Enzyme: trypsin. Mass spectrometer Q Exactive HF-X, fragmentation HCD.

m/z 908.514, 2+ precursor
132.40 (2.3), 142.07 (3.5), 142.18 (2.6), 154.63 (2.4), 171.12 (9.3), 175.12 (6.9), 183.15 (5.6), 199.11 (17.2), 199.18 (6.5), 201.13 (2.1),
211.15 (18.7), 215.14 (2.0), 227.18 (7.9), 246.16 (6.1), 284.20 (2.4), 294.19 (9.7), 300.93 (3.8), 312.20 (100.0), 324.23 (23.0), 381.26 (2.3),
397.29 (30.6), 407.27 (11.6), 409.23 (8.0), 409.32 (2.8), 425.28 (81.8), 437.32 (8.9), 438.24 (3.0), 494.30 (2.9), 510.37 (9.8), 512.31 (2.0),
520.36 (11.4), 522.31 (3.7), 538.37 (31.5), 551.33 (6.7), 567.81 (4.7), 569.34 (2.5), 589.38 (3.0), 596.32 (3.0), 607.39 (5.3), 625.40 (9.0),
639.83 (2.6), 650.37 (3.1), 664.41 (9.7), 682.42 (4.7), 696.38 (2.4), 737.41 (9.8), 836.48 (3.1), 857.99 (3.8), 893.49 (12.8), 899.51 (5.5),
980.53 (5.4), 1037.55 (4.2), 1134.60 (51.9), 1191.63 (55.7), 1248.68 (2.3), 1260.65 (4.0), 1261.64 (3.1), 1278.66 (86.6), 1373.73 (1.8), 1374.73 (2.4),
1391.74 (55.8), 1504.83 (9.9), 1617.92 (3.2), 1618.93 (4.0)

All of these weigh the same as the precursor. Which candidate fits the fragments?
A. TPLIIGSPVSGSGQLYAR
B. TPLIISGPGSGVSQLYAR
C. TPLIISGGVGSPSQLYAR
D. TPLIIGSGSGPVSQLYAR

Option B.

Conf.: 99%
Explained peaks: [(171.12, "a2"), (175.12, "y1"), (183.15, "int(PL-CO)"), (199.11, "b2"), (199.18, "int(LI-CO)"), (201.13, "int(IS)"), (211.15, "int(PL)"), (227.18, "int(LI)"), (246.16, "y2"), (284.20, "a3"), (294.19, "b3-H2O"), (312.20, "b3"), (324.23, "int(PLI)"), (397.29, "a4"), (407.27, "b4-H2O"), (409.23, "y3"), (425.28, "b4"), (437.32, "int(PLII)"), (510.37, "a5"), (520.36, "b5-H2O"), (522.31, "y4"), (538.37, "b5"), (567.81, "y11^2"), (596.32, "y12^2"), (607.39, "b6-H2O"), (625.40, "b6"), (639.83, "y13^2"), (650.37, "y5"), (664.41, "b7-H2O"), (682.42, "b7"), (696.38, "y14^2"), (737.41, "y6"), (836.48, "y7"), (857.99, "y17^2"), (893.49, "y8"), (899.51, "p-H2O^2"), (1037.55, "y10"), (1134.60, "y11"), (1191.63, "y12"), (1260.65, "y13-H2O"), (1261.64, "y13-NH3"), (1278.66, "y13"), (1373.73, "y14-H2O"), (1374.73, "y14-NH3"), (1391.74, "y14"), (1504.83, "y15"), (1617.92, "y16"), (1618.93, "y16 iso1")]